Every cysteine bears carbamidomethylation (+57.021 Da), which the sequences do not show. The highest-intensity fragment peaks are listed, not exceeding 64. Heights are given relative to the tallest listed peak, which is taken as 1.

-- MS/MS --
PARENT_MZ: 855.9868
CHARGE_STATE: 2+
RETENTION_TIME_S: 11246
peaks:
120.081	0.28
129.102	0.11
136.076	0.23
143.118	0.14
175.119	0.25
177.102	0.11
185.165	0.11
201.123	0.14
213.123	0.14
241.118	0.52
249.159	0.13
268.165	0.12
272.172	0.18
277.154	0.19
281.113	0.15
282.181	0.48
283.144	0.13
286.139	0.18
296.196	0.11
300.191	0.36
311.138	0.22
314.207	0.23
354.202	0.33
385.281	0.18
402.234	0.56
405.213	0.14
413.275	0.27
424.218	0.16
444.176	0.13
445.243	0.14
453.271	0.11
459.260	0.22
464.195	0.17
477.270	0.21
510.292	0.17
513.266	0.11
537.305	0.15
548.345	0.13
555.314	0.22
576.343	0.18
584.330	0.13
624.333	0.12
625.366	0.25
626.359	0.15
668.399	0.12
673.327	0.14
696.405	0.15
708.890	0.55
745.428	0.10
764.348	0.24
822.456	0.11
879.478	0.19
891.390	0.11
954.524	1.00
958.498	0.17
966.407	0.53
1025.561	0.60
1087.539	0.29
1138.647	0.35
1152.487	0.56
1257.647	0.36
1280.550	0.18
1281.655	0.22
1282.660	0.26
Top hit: ATLSSLLAPDLVQPGTK
Est. probability: 0.90
Modifications: none | Formula: C76H131N19O25 | Calculated mass: 1709.9564 Da | Explained intensity: 27% | Cleavages seen: 4 of 16 | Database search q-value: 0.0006 | Precursor neutral mass: 1709.959 Da | Residues the ladder does not order: A1-L6, P9-Q13, P14-K17
Peak assignments: 129.102 y1-H2O; 268.165 b3-H2O; 282.181 LAP internal; 296.196 SLL-H2O internal; 314.207 SLL internal; 402.234 y4; 513.266 y5-NH3; 555.314 b6-H2O; 668.399 b7-H2O; 954.524 y9; 1025.561 y10; 1138.647 y11

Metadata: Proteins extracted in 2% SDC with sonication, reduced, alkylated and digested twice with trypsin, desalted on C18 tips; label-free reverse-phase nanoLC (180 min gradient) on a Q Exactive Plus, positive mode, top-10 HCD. Recorded for this sample: organism: Synechococcus; treatment: uninfected. Proteins were cut into peptides with trypsin. The data were collected using HCD fragmentation.